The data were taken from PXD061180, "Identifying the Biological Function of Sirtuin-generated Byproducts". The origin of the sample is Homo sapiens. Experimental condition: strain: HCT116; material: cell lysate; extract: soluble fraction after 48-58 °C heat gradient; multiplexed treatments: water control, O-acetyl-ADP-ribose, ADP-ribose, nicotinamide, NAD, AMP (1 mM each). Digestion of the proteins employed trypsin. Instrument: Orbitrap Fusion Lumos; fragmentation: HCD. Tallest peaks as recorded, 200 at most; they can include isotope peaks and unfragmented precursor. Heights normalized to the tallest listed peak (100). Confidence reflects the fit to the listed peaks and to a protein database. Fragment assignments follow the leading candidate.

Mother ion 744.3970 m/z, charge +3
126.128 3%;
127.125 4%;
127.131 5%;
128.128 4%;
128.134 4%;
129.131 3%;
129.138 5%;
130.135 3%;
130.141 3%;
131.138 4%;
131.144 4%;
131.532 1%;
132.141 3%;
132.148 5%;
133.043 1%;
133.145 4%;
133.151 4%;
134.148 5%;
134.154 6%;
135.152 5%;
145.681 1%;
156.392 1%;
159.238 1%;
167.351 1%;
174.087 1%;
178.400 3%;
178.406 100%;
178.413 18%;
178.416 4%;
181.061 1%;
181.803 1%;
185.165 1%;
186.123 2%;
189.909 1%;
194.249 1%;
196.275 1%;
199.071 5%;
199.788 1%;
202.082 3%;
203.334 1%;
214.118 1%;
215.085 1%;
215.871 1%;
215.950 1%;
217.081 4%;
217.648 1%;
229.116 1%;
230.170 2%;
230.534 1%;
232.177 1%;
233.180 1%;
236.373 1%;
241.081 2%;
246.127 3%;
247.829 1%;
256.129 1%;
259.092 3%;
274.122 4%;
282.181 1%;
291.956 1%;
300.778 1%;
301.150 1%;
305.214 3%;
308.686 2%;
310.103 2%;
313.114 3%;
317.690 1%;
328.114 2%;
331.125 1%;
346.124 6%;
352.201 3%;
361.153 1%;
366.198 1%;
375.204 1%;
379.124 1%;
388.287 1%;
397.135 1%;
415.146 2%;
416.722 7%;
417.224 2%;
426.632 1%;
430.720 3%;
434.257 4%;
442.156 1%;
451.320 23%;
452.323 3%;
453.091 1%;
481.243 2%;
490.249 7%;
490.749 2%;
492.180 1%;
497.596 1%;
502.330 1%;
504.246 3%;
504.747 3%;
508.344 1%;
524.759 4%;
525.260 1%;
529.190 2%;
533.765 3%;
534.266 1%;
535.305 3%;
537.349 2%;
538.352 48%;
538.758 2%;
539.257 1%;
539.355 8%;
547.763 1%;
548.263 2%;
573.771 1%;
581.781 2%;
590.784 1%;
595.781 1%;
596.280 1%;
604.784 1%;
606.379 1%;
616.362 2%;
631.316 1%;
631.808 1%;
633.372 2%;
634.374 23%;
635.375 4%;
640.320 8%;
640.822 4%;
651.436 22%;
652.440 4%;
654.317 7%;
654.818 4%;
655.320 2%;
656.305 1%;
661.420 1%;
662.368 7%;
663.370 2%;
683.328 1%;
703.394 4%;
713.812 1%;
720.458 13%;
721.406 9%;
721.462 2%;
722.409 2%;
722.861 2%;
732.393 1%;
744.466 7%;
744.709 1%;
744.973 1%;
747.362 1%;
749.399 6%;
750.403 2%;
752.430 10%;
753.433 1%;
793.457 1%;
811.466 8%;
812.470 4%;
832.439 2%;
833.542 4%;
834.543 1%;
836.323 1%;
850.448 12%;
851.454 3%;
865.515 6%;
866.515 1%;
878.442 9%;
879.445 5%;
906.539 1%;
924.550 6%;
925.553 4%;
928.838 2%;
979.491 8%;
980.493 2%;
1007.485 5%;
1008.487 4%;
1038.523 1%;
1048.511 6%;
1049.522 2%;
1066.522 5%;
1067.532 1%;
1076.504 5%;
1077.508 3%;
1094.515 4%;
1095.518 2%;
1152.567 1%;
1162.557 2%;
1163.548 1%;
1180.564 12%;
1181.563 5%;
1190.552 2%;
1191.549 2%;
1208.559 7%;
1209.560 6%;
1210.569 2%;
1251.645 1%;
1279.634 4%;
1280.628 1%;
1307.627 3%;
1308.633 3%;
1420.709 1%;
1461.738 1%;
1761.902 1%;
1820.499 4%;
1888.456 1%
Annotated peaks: 451.320 y1 | 538.352 y2 | 651.436 y3 | 811.466 y4 | 924.550 y5 | 434.257 b1 | 535.305 b2 | 634.374 b3 | 721.406 b4 | 850.448 b5 | 979.491 b6 | 1094.515 b7 | 1208.559 b8 | 1307.627 b9 | 1420.709 b10 | 217.648 y1-NH3(2+) | 793.457 y4-H2O | 906.539 y5-H2O | 616.362 b3-H2O | 703.394 b4-H2O | 832.439 b5-H2O | 1076.504 b7-H2O | 1190.552 b8-H2O | 606.379 a3 | 1066.522 a7 | 1180.564 a8 | 1279.634 a9 | 328.114 internal SEE-H2O | 346.124 internal SEE | 361.153 internal C[Carbamidomethyl]LS | 133.043 C(cam) immonium | 305.214 cleaved tag | 126.128 reporter ion | 127.125 reporter ion | 127.131 reporter ion | 128.128 reporter ion | 128.134 reporter ion | 129.131 reporter ion | 129.138 reporter ion | 130.135 reporter ion | 130.141 reporter ion | 131.138 reporter ion | 131.144 reporter ion | 132.141 reporter ion | 132.148 reporter ion | 133.145 reporter ion | 133.151 reporter ion | 134.148 reporter ion | 134.154 reporter ion | 135.152 reporter ion | 452.323 y1 13C | 539.355 y2 13C | 635.375 b3 13C | 652.440 y3 13C | 722.409 b4 13C | 812.470 y4 13C | 851.454 b5 13C | 925.553 y5 13C | 980.493 b6 13C | 1067.532 a7 13C | 1077.508 b7-H2O 13C | 1095.518 b7 13C | 1181.563 a8 13C | 1191.549 b8-H2O 13C | 1209.560 b8 13C | 1210.569 b8 13C2 | 1280.628 a9 13C | 1308.633 b9 13C
Call: [TMTpro]-ETVSEES[Formyl]NVLC[Carbamidomethyl]LSK[TMTpro], likely, 80% / other, unlikely, 20%
Observed mass: 2230.169 Da